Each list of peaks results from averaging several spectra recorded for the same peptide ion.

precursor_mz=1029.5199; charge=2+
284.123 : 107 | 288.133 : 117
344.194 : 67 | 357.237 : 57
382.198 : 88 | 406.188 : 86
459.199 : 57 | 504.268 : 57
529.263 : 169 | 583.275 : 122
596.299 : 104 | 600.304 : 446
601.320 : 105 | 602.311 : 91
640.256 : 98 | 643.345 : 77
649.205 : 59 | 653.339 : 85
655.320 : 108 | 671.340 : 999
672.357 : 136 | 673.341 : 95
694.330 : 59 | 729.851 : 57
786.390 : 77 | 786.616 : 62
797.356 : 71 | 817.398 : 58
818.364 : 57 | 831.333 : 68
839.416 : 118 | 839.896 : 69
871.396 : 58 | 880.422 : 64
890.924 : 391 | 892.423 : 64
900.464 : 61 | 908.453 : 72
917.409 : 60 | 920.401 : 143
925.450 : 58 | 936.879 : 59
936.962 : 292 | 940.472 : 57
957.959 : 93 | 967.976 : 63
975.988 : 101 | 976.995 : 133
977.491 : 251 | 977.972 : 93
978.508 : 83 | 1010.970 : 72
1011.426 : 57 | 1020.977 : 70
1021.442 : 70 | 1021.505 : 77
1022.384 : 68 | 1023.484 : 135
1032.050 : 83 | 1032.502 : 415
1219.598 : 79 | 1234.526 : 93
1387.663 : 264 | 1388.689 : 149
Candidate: NAPVFAAPATVVGM(ox)DPTVER, probability 99%
Modifications: oxidation on M14
Formula: C90H144N24O29S
Calculated monoisotopic mass: 2057.0252 Da
Intensity explained: 44%
Residues whose order the peaks leave open: N1-A2, P3-V4, P8-A9, G13-D15, T17-R20
Matched peaks: 344.194 [internal-PVF]; 382.198 [b4]; 504.268 [y4]; 529.263 [b5]; 583.275 [b6-NH3]; 600.304 [b6]; 601.320 [y5]; 643.345 [a7]; 653.339 [b7-H2O]; 671.340 [b7]; 694.330 [y13++]; 729.851 [y14++]; 839.416 [b9]; 920.401 [y8]; 936.962 [y18++]; 940.472 [b10]; 1020.977 [precursor-NH3++]; 1387.663 [y13]; 1388.689 [y13 isotope]

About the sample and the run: The sample is from Zea mays. Method used for fragmentation: CID.